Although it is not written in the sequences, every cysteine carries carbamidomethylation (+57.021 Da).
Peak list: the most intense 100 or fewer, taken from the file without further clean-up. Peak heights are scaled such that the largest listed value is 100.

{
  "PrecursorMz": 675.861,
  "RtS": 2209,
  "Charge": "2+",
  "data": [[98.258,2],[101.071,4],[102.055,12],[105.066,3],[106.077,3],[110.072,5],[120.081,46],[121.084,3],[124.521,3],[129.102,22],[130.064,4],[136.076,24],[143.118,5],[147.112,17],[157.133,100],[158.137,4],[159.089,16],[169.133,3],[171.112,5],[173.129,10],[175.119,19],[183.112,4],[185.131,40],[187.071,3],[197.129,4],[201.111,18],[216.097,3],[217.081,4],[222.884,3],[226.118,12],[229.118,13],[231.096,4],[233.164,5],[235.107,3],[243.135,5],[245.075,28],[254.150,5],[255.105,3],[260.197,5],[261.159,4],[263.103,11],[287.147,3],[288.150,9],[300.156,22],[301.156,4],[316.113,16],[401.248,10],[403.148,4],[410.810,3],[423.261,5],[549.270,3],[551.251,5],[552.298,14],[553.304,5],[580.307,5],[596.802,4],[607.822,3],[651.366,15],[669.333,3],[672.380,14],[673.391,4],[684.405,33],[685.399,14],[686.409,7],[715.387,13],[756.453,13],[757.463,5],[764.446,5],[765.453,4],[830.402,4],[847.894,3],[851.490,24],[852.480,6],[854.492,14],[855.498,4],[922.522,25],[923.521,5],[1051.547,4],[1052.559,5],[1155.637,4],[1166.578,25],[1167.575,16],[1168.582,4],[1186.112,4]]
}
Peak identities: immonium E at 102.055, y1-H2O at 129.102, immonium Y at 136.076, y1 at 147.112, a2 at 157.133, a2 isotope at 158.137, b2 at 185.131, y2 at 260.197, b3 at 300.156, b3 isotope at 301.156, int(DEA) at 316.113, y3 at 423.261, y4 at 552.298, y4 isotope at 553.304, y5 at 651.366, y6 at 764.446, y6 isotope at 765.453, y7 at 851.490, y8 at 922.522, y8 isotope at 923.521, y9 at 1051.547, y9 isotope at 1052.559, y10 at 1166.578, y10 isotope at 1167.575, y10 2nd isotope at 1168.582
Top candidate: ALDEASLVEYIK (99%)
Molecular formula: C61H99N13O21 | Calculated monoisotopic mass: 1349.7078 Da | Backbone bonds with an ion: 10 of 11 | Precursor neutral mass: 1349.707 Da | Order not shown by the fragments: A1-L2

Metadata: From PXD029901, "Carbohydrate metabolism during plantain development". Sample from Musa AAB Group. Cleaved with trypsin. Data acquired on Q Exactive.